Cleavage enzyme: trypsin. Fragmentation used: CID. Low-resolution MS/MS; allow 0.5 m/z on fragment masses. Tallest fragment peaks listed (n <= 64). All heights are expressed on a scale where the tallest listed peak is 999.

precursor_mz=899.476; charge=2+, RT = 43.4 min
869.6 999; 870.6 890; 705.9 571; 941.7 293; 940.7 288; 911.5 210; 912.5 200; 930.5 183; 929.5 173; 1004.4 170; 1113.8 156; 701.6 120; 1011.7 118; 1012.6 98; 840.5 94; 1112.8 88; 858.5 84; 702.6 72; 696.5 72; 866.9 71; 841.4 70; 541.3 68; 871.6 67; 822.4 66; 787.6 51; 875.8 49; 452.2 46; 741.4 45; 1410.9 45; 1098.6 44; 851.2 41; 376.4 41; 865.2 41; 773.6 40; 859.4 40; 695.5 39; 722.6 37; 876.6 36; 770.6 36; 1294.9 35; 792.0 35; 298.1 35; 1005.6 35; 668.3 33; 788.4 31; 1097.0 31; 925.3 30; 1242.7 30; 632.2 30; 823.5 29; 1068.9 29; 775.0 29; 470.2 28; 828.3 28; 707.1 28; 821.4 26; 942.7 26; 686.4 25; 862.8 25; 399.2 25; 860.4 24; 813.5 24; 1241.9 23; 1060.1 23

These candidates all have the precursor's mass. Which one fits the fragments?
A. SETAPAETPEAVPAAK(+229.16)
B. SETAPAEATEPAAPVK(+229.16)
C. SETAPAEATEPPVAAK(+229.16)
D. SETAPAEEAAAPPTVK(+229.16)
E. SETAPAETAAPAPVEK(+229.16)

Answer: E (SETAPAETAAPAPVEK(+229.16)). How many b and y ions does each candidate match? 7 for A, 7 for B, 7 for C, 8 for D and 12 for E.

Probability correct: 0.99
Fragment ions:
y1	376.4
b7-18	668.3
b7	686.4
y4	701.6
y4+i	702.6
y12(2+)	705.9
b8	787.6
b8+i	788.4
b9-18	840.5
b9	858.5
b9+i	859.4
y6	869.6
b10-18	911.5
b10	929.5
y7	940.7
y8	1011.7
y9	1112.8
y10	1241.9
y11-18	1294.9